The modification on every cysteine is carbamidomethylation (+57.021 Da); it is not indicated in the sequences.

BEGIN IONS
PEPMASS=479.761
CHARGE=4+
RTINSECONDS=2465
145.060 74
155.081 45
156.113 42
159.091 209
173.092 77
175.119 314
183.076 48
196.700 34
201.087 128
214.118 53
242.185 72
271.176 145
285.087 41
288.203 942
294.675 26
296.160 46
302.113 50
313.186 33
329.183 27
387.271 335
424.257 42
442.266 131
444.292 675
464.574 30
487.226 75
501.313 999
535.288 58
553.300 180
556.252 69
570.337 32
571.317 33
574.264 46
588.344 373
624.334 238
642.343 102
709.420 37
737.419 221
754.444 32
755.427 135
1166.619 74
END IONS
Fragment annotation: 175.12 y1 +R, 288.20 y2 +I, 387.27 y3 +V, 444.29 y4 +G, 501.31 y5 +G, 588.34 y6 +S, 294.68 y6++, 201.09 b2 +EA, 442.27 b4 +LK, 642.34 b6 +EA, 755.43 b7 +I, 271.18 y2-NH3, 570.34 y6-H2O, 329.18 y7-H2O++, 183.08 b2-H2O, 296.16 b3-H2O, 424.26 b4-H2O, 553.30 b5-H2O, 624.33 b6-H2O, 737.42 b7-H2O, 1166.62 b10-H2O, 173.09 a2, 145.06 GS internal, 214.12 GGV internal, 242.19 LK internal, 302.11 WD internal, 487.23 KWDG internal, 159.09 immonium W
Candidates:
1. EALKEAIKWDGSSGGVIR [almost certain]
Modifications: none
Elemental formula: C84H138N24O27
Matched intensity: 92%
Species: Sordaria macrospora
Precursor neutral mass: 1915.015 Da

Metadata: Derived from Sordaria macrospora. Recorded for this sample: strain: R19027 (wild type); genotype: wild type; genome: PRJNA391581; material: mycelium; time: 7 days; medium: BMM liquid medium; method: trypsin digestion, pH 8. The proteins had been digested by trypsin.